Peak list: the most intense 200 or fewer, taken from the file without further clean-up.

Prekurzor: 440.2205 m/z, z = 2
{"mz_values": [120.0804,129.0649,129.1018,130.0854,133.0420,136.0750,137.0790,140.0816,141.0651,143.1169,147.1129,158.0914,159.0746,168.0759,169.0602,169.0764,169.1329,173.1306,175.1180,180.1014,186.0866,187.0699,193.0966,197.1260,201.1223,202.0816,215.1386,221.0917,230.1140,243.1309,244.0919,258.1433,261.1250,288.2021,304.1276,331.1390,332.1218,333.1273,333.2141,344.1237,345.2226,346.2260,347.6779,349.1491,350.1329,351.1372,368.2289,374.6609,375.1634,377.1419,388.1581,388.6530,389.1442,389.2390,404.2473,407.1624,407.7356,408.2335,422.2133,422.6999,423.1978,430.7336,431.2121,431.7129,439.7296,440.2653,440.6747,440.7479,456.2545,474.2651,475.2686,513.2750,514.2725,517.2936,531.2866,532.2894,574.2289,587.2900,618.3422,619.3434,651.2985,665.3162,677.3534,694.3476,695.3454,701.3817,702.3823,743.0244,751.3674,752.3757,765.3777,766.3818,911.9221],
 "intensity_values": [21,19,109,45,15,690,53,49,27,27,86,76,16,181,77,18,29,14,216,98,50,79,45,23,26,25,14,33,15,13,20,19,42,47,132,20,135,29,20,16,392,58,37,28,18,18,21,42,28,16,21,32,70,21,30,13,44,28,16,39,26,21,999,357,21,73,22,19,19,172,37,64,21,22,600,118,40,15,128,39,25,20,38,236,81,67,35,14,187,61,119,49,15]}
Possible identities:
  QGYGEGIR (confidence 99%)
Mods: none
Formula: C37H58N12O13
Precursor error: +2.1 ppm
Intensity explained: 72%
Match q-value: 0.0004
Taxon: Caenorhabditis elegans
Neutral mass: 878.426 Da
Order not shown by the fragments: none
What each peak is:
136.0750  Imm-Y
137.0790  Imm-Y iso1
158.0914  a2
159.0746  internal-GE-28
168.0759  b2-18
169.0602  b2-17
175.1180  y1
186.0866  b2
187.0699  internal-GE
193.0966  internal-GY-28
221.0917  internal-GY
244.0919  internal-GEG
288.2021  y2
331.1390  b3-18
332.1218  b3-17
333.1273  b3-17 iso1
345.2226  y3
346.2260  y3 iso1
347.6779  y6^2+
349.1491  b3
350.1329  internal-YGE
388.1581  b4-18
389.1442  b4-17
431.2121  precursor-18^2+
431.7129  precursor-18^2+ iso1
456.2545  y4-18
474.2651  y4
475.2686  y4 iso1
513.2750  y5-18
531.2866  y5
532.2894  y5 iso1
574.2289  b6-18
694.3476  y6
695.3454  y6 iso1
751.3674  y7
752.3757  y7 iso1

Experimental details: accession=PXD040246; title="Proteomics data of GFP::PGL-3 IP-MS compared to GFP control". Taxon: Caenorhabditis elegans. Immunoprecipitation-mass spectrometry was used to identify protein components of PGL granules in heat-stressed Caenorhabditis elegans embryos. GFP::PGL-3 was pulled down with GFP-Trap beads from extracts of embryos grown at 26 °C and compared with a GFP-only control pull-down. Proteolytic enzyme: trypsin. How were the spectra acquired? On Orbitrap Exploris 480, using HCD.